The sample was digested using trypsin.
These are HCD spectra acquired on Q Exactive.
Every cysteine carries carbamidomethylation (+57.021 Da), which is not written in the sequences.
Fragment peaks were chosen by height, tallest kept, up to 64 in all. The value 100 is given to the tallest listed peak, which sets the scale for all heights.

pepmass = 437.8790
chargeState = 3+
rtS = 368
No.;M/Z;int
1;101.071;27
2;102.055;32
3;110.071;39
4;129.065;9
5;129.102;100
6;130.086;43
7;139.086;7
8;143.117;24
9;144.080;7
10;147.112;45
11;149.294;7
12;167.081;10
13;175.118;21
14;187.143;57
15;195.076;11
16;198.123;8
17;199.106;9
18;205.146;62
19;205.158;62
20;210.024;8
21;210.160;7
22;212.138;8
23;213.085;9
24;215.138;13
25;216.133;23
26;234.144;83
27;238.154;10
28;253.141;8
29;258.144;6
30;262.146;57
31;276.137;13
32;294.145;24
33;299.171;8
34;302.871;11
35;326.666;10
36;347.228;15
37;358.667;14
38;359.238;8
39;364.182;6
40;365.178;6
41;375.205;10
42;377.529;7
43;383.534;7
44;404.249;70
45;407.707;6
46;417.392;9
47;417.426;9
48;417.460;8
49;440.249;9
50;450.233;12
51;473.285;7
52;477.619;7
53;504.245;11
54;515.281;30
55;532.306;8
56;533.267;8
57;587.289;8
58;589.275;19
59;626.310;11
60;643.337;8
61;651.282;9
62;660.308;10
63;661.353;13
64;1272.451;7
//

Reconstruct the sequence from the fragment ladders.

The neutral mass calculated from the precursor m/z 437.8790 and charge 3+ is 1310.615 Da.

y ions: C-terminus first, starting mass water plus a proton (19.018):
y1 147.112: +128.094 = K
y2 234.144: +87.032 = S
y3 347.228: +113.084 = L/I
y4 404.249: +57.021 = G
y5 532.306: +128.057 = Q
y6 661.353: +129.047 = E
What is left from the last y ion to MH+: 650.27 = residues left unassigned

b series | from N-terminus | start H+ (1.007):
b2 276.137: +275.130 = a gap, perhaps F + Q, or K + M(+15.99)
b3 375.205: +99.068 = V
b4 504.245: +129.040 = E
b5 651.282: +147.037 = M(+15.99)

Together the steps give [275.130]VEM(ox)EQGLSK, with each open stretch written as its mass. L is written for L/I.

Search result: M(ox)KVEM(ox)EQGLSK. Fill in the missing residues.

Gap 275.130 -> M(ox)K (275.130)
The whole peptide comes to 1310.621 Da, against 1310.615 measured.

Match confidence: 99%
Annotated peaks:
- y1, 147.11
- y2, 234.14
- y3, 347.23
- y4, 404.25
- y5, 532.31
- y6, 661.35
- b2, 276.14
- b3, 375.21
- b4, 504.25
- b5, 651.28
- y1-18, 129.10
- y1-17, 130.09
- y2-18, 216.13
- y5-17, 515.28
- y5-17^2, 258.14
- y6-18, 643.34
- b2-64, 212.14
- b4-64, 440.25
- int(QGL), 299.17
- Imm-Q, 101.07
- Imm-E, 102.06